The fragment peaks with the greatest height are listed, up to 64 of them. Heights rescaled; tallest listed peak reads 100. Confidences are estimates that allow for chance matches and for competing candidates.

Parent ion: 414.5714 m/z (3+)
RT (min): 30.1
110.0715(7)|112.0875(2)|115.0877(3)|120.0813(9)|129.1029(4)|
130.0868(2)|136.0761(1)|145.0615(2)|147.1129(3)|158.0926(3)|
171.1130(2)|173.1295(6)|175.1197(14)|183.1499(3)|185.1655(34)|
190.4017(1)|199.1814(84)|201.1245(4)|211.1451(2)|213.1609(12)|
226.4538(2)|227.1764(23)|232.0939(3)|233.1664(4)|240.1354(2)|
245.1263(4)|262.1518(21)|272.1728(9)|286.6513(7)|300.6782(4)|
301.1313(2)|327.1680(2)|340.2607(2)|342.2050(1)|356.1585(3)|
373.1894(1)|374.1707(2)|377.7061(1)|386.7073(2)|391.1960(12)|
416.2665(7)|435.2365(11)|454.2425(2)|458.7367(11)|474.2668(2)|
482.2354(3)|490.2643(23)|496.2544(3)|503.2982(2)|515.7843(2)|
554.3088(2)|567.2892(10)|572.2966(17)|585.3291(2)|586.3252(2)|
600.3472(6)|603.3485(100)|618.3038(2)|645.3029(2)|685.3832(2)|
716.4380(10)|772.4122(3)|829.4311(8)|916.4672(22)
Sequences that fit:
- VLISGSIHYPR (confidence 60%)
- ILVSGSIHYPR (confidence 20%)
- IVISGSIHYPR (confidence 15%)
Ions assigned under the best match:
* 185.17 = a2+
* 916.47 = y8+
* 572.30 = y4+
* 175.12 = y1+
* 213.16 = b2+
* 435.24 = y3+
* 458.74 = y8++
* 272.17 = y2+
* 829.43 = y7+
* 286.65 = y4++
* 110.07 = imm(H)
* 772.41 = y6+
* 158.09 = y1-NH3+
* 232.09 = int. SGS
* 386.71 = y6++
* 685.38 = y5+
* 112.09 = imm(R-NH3)
* 377.71 = y6-H2O++
* 136.08 = imm(Y)

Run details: Enzyme: trypsin. Fragmentation by HCD.